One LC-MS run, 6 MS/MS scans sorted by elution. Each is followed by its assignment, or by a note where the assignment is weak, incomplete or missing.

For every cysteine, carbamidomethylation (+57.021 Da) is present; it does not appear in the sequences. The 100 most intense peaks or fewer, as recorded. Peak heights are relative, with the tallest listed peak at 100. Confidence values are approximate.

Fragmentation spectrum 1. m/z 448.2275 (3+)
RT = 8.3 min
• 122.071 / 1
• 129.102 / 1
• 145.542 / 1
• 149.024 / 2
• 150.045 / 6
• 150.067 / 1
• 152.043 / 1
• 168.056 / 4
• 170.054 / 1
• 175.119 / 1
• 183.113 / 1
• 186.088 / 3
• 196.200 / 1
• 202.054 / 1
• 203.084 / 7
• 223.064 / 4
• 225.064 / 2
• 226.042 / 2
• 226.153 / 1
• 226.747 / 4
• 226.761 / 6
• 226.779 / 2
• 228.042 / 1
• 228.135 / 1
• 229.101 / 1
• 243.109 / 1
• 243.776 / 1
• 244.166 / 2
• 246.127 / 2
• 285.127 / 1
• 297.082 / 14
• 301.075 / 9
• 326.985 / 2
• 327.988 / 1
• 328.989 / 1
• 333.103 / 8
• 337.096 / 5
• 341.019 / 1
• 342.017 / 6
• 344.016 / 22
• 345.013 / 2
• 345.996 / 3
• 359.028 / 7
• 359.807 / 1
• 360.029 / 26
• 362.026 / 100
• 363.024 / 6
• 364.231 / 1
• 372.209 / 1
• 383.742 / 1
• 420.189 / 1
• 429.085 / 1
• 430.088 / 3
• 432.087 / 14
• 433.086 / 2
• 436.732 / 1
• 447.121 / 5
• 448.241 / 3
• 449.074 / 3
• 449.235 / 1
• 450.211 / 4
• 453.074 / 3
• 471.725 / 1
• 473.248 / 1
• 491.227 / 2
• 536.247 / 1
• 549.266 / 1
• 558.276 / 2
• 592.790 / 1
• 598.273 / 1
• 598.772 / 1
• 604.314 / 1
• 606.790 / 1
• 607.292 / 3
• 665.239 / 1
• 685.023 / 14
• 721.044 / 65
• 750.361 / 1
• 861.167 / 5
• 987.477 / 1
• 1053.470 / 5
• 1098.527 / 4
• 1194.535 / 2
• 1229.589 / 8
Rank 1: LNQDEQTRNPK
Match probability: 0.70
Fragment matches: 129.10 = y_1-H2O, 226.15 = y_2-H2O, 228.14 = b_2, 244.17 = y_2, 372.21 = y_6^2, 436.73 = y_7^2, 549.27 = y_9-H2O^2, 558.28 = y_9^2, 606.79 = y_10-NH3^2, 987.48 = y_8, 1098.53 = y_9-NH3, 1229.59 = y_10

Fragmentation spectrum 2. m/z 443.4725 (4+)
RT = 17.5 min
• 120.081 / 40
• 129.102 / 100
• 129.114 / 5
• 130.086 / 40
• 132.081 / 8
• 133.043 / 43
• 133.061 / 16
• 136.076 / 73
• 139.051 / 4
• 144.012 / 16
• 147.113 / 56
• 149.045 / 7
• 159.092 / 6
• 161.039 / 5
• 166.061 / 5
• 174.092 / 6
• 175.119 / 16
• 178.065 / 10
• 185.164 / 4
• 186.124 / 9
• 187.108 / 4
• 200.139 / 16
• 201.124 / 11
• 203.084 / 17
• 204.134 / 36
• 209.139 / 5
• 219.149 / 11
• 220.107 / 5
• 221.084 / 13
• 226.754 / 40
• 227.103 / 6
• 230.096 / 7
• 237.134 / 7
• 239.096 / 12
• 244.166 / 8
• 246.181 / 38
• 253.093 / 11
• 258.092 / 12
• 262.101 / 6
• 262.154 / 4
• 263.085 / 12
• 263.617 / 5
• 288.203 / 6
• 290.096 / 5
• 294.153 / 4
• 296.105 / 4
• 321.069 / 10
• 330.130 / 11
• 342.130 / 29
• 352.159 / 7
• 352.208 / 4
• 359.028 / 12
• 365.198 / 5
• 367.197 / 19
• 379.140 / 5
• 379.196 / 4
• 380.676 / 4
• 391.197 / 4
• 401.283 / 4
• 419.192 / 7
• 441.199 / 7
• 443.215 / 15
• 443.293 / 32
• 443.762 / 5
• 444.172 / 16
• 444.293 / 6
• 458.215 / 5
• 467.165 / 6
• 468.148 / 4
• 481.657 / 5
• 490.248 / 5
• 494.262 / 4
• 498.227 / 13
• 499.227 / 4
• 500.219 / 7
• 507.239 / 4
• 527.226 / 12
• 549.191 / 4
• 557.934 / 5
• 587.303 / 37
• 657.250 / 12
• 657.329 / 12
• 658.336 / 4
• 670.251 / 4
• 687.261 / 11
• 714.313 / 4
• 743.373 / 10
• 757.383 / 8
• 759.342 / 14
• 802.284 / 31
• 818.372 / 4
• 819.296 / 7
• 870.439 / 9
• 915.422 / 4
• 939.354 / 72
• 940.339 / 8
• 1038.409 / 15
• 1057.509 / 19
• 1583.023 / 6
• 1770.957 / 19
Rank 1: VEN[Deamidated]DRKIPCAPEDVK
Match probability: 0.75
Fragment matches: 129.10 = y_1-H2O, 129.11 = imm(R), 130.09 = y_1-NH3, 133.04 = imm(C(cam)), 147.11 = y_1, 201.12 = a_2, 246.18 = y_2, 294.15 = y_5^2, 458.22 = y_8^2, 490.25 = y_4, 557.93 = y_14^3, 587.30 = y_5, 743.37 = b_6, 818.37 = y_7, 915.42 = y_8

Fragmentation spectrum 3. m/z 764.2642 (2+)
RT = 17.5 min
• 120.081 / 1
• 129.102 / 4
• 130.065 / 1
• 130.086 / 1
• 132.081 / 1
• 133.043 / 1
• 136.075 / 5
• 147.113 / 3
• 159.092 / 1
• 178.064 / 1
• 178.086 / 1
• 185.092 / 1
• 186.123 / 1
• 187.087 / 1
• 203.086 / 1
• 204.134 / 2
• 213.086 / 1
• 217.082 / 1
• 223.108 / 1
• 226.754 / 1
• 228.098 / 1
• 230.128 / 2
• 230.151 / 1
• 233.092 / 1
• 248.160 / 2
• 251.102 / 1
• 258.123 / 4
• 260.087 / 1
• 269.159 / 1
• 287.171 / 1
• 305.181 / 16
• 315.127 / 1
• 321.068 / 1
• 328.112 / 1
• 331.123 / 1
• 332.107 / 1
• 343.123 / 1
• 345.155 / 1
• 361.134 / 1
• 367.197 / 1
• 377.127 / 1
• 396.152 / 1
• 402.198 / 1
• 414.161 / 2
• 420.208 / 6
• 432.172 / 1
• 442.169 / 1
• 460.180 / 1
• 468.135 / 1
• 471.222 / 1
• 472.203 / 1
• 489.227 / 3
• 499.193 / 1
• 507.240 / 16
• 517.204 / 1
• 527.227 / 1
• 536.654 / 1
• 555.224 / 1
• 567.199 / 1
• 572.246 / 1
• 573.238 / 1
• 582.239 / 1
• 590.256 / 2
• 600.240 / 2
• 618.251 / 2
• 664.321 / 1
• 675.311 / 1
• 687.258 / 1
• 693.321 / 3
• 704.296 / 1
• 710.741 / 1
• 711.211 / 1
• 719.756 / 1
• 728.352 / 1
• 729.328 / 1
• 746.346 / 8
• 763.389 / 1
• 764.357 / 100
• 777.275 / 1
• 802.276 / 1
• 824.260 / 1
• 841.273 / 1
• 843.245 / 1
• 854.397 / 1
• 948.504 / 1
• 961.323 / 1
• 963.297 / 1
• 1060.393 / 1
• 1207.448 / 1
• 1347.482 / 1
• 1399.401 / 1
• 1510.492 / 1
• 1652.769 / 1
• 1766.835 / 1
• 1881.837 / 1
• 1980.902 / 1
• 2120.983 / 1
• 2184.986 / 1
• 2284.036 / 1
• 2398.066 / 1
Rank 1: CCFVHDCCYGK, carrying a sodium ion in place of a proton (+21.982 Da) at an undetermined site
Match probability: 0.40
Fragment matches: 120.08 = imm(F), 129.10 = y_1-H2O, 130.09 = y_1-NH3, 133.04 = a_1, 136.08 = imm(Y), 147.11 = y_1, 186.12 = y_2-H2O, 204.13 = y_2, 321.07 = b_2, 367.20 = y_3, 468.14 = b_3, 527.23 = y_4, 567.20 = b_4, 687.26 = y_5, 824.26 = y_6, 841.27 = b_6, 961.32 = y_7, 1060.39 = y_8

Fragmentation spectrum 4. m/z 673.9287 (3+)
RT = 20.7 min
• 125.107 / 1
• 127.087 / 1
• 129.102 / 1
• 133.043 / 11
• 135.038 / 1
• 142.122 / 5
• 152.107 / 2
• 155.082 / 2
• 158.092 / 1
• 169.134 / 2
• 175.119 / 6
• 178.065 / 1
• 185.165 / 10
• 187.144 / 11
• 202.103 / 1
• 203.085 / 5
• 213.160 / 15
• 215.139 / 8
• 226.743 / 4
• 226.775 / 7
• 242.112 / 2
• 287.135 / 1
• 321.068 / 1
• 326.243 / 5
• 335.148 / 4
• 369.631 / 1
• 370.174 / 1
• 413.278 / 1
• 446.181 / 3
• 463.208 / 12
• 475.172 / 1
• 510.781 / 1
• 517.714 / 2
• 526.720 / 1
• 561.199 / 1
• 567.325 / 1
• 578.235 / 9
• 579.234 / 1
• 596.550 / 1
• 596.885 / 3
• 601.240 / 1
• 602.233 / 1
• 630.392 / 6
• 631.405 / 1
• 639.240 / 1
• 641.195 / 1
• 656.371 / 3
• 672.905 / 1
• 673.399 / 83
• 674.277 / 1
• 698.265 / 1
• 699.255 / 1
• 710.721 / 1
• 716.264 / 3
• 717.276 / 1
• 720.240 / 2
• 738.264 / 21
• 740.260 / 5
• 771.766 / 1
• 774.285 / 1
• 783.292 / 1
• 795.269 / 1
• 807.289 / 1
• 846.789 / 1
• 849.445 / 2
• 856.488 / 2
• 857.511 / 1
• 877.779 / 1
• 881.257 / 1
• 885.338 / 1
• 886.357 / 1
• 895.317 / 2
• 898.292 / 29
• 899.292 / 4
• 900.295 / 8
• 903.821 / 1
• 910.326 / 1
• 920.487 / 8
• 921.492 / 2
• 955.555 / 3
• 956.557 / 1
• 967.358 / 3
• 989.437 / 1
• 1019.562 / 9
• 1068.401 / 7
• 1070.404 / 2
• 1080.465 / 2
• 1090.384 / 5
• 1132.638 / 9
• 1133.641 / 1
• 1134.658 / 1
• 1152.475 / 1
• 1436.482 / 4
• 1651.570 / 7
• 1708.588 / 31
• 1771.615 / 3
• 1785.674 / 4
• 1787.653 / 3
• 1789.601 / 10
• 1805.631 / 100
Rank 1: LTPGSQCADGLCCDQCR and a sodium ion in place of a proton (+21.982 Da), position not fixed by the fragments
Match probability: 0.90
Fragment matches: 127.09 = internal PG-CO, 133.04 = imm(C(cam)), 155.08 = internal PG, 158.09 = y_1-NH3, 175.12 = y_1, 187.14 = a_2, 215.14 = b_2, 242.11 = internal PGS, 321.07 = internal CC, 335.15 = y_2, 369.63 = y_5^2, 370.17 = internal PGSQ, 446.18 = y_3-NH3, 463.21 = y_3, 578.24 = y_4, 579.23 = y_4 13C, 601.24 = internal PGSQCA, 738.26 = y_5, 898.29 = y_6, 899.29 = y_6 13C, 1068.40 = y_8, 1436.48 = y_11, 1651.57 = y_13, 1708.59 = y_14, 1805.63 = y_15

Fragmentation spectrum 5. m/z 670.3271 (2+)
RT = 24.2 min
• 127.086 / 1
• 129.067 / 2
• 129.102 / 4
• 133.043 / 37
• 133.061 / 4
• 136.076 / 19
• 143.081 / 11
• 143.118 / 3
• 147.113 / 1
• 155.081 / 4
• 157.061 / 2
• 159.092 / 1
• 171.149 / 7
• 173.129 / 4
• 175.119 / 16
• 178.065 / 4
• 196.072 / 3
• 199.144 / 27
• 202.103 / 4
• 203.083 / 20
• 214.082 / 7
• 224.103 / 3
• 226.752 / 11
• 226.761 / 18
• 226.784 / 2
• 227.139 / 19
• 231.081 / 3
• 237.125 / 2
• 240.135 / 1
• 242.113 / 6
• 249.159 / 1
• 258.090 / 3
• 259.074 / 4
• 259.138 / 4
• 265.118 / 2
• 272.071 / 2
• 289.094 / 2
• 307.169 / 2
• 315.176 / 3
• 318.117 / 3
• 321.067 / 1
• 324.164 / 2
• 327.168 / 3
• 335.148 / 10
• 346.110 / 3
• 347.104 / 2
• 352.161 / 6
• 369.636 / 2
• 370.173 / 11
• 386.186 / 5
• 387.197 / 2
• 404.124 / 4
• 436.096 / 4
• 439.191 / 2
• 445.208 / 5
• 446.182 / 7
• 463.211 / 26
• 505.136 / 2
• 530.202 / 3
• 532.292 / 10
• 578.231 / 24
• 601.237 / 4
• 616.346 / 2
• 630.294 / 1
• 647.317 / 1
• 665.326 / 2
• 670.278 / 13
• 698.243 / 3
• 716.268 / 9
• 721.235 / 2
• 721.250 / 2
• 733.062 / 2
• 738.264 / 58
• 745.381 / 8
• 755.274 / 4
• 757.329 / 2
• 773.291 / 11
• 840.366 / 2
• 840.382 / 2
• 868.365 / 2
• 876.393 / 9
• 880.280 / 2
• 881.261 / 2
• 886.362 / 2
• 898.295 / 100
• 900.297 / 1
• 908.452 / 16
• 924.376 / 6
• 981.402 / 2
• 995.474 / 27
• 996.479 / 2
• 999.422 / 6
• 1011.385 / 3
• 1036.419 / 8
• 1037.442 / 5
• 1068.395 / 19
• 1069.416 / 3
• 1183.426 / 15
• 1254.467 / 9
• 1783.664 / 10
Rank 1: GSSLSYENVVER
Match probability: 0.70
Competing matches: GSSISYENVVER 0.05
Fragment matches under the best match: 136.08 = imm(Y), 175.12 = y_1, 214.08 = b_3-H2O, 327.17 = b_4-H2O, 616.35 = y_5, 745.38 = y_6, 908.45 = y_7, 995.47 = y_8, 996.48 = y_8 13C

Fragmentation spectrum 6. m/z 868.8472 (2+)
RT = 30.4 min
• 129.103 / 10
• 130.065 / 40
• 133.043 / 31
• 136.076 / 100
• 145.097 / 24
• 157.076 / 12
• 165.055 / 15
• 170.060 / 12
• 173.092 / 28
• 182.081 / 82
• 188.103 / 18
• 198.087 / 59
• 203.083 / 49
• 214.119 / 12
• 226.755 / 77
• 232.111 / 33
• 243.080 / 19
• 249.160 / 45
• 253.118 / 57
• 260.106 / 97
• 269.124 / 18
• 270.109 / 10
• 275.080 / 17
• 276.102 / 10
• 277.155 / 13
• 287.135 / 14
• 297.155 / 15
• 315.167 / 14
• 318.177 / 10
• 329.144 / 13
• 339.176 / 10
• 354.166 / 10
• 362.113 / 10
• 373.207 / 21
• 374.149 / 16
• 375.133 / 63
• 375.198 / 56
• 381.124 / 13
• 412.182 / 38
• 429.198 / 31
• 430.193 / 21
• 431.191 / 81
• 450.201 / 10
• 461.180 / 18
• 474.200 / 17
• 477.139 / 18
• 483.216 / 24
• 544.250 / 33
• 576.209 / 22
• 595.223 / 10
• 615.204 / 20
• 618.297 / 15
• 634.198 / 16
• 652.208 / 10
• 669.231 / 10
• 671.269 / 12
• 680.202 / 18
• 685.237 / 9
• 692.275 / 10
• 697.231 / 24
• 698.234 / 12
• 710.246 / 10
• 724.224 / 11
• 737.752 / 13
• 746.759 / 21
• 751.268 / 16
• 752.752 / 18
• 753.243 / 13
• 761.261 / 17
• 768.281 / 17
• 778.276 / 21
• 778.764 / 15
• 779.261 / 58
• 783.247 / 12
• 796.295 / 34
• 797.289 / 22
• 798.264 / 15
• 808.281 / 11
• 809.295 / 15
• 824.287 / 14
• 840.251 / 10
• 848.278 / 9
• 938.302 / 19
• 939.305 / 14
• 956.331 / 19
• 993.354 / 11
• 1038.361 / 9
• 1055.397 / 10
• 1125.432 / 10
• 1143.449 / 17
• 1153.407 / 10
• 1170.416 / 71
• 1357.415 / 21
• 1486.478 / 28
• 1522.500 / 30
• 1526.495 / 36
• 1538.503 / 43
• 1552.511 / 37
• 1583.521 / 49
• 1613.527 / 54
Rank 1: VCNSN[Deamidated]GYCVDVNTAY
Match probability: 0.95
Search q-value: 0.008 | Order not shown by the fragments: V1-C2, G6-Y7, V11-N12
Fragment matches: 133.04 = imm(C(cam)), 136.08 = imm(Y), 182.08 = y_1, 232.11 = a_2, 253.12 = y_2, 260.11 = b_2, 269.12 = internal NTA-H2O, 287.14 = internal NTA, 297.16 = internal VNT-H2O, 315.17 = internal VNT, 329.14 = internal DVN, 354.17 = y_3, 362.11 = internal CNS, 374.15 = b_3, 375.13 = internal CVD, 381.12 = internal GYC, 430.19 = internal DVNT, 450.20 = y_4-H2O, 461.18 = b_4, 474.20 = internal CVDV, 477.14 = internal CNSN[Deamidated], 576.21 = b_5, 778.28 = b_7-H2O, 779.26 = b_7-NH3, 796.30 = b_7, 938.30 = b_8-H2O, 939.31 = b_8-H2O 13C, 956.33 = b_8, 1038.36 = b_9-NH3, 1055.40 = b_9, 1170.42 = b_10

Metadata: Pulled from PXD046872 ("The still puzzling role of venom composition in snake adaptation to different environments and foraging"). Venoms from five sympatric pit viper species (Bothrocophias hyoprora, Bothrops taeniatus, Bothrops bilineatus smaragdinus, Bothrops brazili, Bothrops atrox) collected in the wild in the Amazon rainforest were compared. The aim was to see whether venom composition relates to arboreal versus terrestrial habitat or to species dispersal. Venom gland transcriptomes served as the database for shotgun proteomics of venoms pooled per species, each injected three times. The sample: material: venom (pooled per species); extract: in-solution tryptic digest (FASP); setting: wild-caught, Amazon rainforest. The peptides come from proteins digested with trypsin. Note that the instrument was Orbitrap Exploris 480.